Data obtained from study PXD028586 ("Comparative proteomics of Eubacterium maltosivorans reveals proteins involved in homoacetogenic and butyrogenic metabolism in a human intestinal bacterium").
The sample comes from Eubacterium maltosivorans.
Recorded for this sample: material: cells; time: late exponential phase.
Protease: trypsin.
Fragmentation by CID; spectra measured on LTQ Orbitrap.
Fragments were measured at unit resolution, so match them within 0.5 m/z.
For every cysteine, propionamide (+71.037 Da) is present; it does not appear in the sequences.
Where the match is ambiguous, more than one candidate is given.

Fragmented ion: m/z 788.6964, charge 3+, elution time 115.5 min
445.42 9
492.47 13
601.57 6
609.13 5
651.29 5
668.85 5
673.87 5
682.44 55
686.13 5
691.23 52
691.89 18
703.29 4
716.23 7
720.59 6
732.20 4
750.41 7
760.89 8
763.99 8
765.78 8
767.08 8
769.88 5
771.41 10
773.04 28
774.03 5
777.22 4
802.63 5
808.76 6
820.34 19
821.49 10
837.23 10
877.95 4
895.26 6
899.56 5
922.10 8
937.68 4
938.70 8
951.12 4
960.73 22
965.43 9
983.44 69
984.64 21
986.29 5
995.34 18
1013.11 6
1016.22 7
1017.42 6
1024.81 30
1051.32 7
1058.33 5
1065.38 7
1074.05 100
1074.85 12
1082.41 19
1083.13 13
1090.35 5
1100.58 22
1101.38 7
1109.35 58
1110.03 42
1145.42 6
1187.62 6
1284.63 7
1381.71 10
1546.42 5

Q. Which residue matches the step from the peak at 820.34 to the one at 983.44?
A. The peaks are 163.10 apart, matching tyrosine (Y) with residue mass 163.06.

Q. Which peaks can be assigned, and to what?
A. y7 = 820.34 | y8 +Y = 983.44 | y8++ = 492.47 | y11++ +DTF = 673.87 | y18++ = 1082.41 | b12 = 1381.71 | b13++ +Y = 773.04 | b14++ +E = 837.23 | b16++ +DM = 960.73 | b17++ +Q = 1024.81 | b18++ +V = 1074.05 | b19++ +A = 1109.35 | y8-H2O = 965.43 | b12-H2O++ = 682.44 | b13-H2O++ = 763.99 | b19-H2O++ = 1100.58 | y4 or b8++ = 445.42 | y6 or b12++ = 691.23 | y7 iso1 = 821.49 | y8 iso1 = 984.64

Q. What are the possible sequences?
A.
  TVSNMKDLEDTFYEDMQVAK 0.99

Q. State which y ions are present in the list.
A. y7, y8, y11 and y18.